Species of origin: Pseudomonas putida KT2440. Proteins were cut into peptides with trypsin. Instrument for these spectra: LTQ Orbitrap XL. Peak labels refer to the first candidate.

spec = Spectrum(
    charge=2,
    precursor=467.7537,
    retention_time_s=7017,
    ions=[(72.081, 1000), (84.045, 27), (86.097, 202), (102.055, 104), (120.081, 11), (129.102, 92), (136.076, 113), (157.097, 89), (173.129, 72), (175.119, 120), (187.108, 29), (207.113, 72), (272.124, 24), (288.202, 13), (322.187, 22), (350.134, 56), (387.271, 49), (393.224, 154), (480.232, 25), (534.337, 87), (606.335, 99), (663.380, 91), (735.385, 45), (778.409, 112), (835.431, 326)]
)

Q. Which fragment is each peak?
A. {"imm. V": 72.08, "y7+": 835.43, "imm. L/I": 86.10, "y1+": 175.12, "y6+": 778.41, "imm. E": 102.06, "a2+": 129.10, "y5+": 663.38, "b2+": 157.10, "y4+": 534.34, "y3+": 387.27, "imm. E-H2O": 84.05, "b3+": 272.12, "y2+": 288.20, "imm. F": 120.08}

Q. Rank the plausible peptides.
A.
1) VGDEFVLR - almost certain

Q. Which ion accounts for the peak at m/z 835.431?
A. m/z 835.431, ion y7+, the last 7 residues (GDEFVLR), charge 1+.